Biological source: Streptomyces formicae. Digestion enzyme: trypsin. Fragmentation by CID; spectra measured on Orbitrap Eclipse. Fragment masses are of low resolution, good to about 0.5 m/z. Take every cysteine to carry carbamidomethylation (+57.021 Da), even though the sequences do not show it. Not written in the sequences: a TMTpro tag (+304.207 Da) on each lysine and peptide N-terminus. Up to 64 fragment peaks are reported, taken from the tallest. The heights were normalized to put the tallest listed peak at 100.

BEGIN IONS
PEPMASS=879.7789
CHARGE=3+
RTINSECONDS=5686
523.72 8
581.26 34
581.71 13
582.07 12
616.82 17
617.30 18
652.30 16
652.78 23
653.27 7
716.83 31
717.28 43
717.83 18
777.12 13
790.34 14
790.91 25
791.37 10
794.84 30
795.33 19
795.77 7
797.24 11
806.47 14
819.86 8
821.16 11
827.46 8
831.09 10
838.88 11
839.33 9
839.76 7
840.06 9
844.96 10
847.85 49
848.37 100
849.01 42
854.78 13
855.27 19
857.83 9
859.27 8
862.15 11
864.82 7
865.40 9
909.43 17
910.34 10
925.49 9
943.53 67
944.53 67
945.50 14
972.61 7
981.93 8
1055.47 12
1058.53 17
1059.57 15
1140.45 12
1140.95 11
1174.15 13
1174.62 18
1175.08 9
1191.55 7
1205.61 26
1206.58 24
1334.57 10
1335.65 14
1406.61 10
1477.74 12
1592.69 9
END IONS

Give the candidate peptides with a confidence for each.
TEGGFLHDAAEFDPGLFGISPR 99%

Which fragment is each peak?
943.53 (y9) | 1058.53 (y10) | 1205.61 (y11) | 1334.57 (y12) | 865.40 (y16^2+) | 909.43 (b6) | 523.72 (b7^2+) | 581.26 (b8^2+) | 616.82 (b9^2+) | 652.30 (b10^2+) | 717.28 (b11^2+) | 790.34 (b12^2+) | 848.37 (b13^2+) | 981.93 (b16^2+) | 1055.47 (b17^2+) | 1140.45 (b19^2+) | 838.88 (b13-H2O^2+) | 972.61 (b16-H2O^2+) | 1174.62 (b20-H2O^2+) | 910.34 (b6 iso1) | 1206.58 (y11 iso1)

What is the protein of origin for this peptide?
Malonyl CoA-acyl carrier protein transacylase (KY5_7338, A0A291QLG2), residues 92 to 113.